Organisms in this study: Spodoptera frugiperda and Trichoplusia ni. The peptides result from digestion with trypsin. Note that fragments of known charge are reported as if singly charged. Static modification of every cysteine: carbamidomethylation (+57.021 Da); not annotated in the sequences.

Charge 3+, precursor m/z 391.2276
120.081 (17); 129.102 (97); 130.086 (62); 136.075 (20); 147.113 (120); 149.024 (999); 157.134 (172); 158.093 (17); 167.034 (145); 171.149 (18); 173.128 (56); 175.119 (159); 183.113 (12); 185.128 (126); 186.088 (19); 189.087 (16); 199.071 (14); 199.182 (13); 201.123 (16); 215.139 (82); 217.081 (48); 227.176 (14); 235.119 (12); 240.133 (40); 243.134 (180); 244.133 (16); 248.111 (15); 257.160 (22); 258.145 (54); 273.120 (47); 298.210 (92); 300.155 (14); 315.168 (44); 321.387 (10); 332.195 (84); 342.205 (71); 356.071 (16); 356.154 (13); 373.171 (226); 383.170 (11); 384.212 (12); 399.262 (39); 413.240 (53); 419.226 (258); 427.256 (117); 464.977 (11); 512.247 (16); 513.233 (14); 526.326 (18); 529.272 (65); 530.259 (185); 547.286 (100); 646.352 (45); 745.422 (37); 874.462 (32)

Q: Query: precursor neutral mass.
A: 1170.661 Da = 3 × (m/z − 1.00728).

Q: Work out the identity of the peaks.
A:
- y1-18, 129.102
- y1-17, 130.086
- y1, 147.113
- a2, 157.134
- b2, 185.128
- y2-18, 257.160
- y2-17, 258.145
- internal QSG, 273.120
- b3, 298.210
- y3-17, 315.168
- y3, 332.195
- internal LEV, 342.205
- a4, 399.262
- y4, 419.226
- b4, 427.256
- b5, 526.326
- y5-18, 529.272
- y5-17, 530.259
- y5, 547.286
- y6, 646.352
- y7, 745.422
- y8, 874.462

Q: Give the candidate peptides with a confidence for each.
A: {"ALLEVVQSGQK": "firm, 99%"}

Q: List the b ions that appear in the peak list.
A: b2, b3, b4 and b5.

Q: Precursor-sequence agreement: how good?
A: The m/z calculates to 391.2276, so the error is +0.1 ppm.

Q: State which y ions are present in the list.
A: y1, y3, y4, y5, y6, y7 and y8.